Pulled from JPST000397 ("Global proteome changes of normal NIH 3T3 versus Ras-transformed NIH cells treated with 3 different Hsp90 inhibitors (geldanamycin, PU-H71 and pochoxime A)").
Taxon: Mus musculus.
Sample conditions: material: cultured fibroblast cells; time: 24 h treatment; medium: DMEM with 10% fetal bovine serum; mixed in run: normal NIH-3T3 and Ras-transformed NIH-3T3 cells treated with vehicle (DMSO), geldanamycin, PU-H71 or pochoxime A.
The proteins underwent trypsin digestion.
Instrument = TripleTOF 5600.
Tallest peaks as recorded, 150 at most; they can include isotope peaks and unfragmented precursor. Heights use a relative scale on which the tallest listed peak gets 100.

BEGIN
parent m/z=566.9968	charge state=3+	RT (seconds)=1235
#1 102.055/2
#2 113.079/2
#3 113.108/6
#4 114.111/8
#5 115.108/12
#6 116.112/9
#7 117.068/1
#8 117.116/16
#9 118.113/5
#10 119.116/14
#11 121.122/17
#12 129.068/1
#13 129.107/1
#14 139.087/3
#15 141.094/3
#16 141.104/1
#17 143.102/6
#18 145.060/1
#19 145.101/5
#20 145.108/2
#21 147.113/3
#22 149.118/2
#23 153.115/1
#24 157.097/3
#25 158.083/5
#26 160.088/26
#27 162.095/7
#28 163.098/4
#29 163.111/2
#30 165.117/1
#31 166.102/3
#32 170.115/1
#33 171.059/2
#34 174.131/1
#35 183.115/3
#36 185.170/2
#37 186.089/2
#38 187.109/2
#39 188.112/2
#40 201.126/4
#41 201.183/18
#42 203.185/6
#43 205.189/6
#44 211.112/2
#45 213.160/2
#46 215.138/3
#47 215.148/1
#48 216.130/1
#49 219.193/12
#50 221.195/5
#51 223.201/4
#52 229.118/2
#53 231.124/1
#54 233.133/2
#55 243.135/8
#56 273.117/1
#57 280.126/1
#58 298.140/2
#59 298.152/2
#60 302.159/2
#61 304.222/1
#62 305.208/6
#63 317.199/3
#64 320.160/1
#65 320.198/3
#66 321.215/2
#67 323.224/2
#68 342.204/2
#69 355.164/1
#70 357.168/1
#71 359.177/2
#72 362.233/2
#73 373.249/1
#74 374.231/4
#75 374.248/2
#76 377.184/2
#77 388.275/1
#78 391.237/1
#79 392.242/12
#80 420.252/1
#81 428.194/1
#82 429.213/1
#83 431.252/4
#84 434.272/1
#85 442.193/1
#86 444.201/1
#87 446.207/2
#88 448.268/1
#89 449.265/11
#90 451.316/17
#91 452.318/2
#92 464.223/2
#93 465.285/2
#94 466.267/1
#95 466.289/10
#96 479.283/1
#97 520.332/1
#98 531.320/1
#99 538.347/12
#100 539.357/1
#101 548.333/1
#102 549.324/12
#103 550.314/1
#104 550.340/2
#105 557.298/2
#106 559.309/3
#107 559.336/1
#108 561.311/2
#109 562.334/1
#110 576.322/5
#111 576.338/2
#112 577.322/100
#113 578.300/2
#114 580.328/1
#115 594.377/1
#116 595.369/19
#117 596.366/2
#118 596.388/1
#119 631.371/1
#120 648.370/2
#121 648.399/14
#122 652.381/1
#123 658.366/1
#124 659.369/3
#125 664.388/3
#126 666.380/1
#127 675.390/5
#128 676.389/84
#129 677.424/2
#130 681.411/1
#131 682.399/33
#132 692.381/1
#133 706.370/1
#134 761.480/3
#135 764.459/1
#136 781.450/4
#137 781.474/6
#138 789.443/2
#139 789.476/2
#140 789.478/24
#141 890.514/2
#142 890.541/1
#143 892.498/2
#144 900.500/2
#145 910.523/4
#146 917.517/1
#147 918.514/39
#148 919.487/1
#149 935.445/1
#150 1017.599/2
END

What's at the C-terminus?
Lysine [K].

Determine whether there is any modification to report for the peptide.
Yes, it carries an iTRAQ 8-plex tag on the N-terminus and an iTRAQ 8-plex tag on K11.

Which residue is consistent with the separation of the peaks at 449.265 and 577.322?
Gap of 128.057 observed, consistent with residue mass 128.059 for glutamine (Q).

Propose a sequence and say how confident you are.
#1 (itraq8)-SGQVLEVSGSK(itraq8) (confident, 99%)

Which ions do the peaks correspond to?
102.055 -> imm(E) | 113.108 -> tag reporter | 114.111 -> tag reporter | 115.108 -> tag reporter | 116.112 -> tag reporter | 117.116 -> tag reporter | 118.113 -> tag reporter | 119.116 -> tag reporter | 121.122 -> tag reporter | 145.060 -> SG internal | 213.160 -> VL internal | 229.118 -> EV internal | 342.204 -> VLE internal | 391.237 -> y5++ | 392.242 -> b1 | 431.252 -> b2-H2O | 449.265 -> b2 | 451.316 -> y1 | 452.318 -> y1 13C | 520.332 -> y2-H2O | 538.347 -> y2 | 549.324 -> a3 | 559.309 -> b3-H2O | 577.322 -> b3 | 595.369 -> y3 | 648.399 -> a4 | 659.369 -> b4-NH3 | 664.388 -> y4-H2O | 676.389 -> b4 | 682.399 -> y4 | 761.480 -> a5 | 781.474 -> y5 | 789.478 -> b5 | 892.498 -> y6-H2O | 900.500 -> b6-H2O | 910.523 -> y6 | 918.514 -> b6